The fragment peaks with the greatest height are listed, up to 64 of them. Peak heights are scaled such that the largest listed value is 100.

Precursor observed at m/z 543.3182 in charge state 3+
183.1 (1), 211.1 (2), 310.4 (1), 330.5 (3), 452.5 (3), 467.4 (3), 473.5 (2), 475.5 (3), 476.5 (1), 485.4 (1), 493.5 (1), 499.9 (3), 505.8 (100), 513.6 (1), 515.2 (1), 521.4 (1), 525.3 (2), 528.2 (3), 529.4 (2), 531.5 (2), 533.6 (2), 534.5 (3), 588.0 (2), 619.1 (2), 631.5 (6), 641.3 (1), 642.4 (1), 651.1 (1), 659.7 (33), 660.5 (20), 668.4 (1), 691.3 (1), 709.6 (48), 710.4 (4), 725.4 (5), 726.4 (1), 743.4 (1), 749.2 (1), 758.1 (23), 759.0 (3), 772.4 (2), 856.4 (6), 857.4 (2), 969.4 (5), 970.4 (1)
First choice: LPVGSVGDMIIATVKK (99%)
Error: -3.1 ppm | Intensity explained: 79% | Bonds covered: 8 of 15 | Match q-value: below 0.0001 | Taxon: Bemisia tabaci | Neutral mass: 1626.933 Da | Stretches of unproven order: V3-G4, V6-D8, I11-A12, T13-K16
Labelled peaks: 211.1 b2, 452.5 y8 2+, 473.5 y14 3+, 475.5 y4, 476.5 y4 iso1, 505.8 y15 3+, 528.2 y5-H2O, 588.0 y11 2+, 631.5 y12 2+, 659.7 y13 2+ or y6, 709.6 y14 2+, 725.4 b8, 726.4 b8 iso1, 758.1 y15 2+, 856.4 b9, 857.4 b9 iso1, 969.4 b10, 970.4 b10 iso1

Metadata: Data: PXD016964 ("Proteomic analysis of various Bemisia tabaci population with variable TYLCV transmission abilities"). Sample organism: Bemisia tabaci. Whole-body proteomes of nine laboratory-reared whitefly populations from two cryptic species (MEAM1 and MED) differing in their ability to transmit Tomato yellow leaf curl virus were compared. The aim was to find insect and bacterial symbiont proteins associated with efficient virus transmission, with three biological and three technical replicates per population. The proteins were cleaved with trypsin. The mass spectrometer was LTQ Orbitrap Velos. Fragment masses are of low resolution, good to about 0.5 m/z.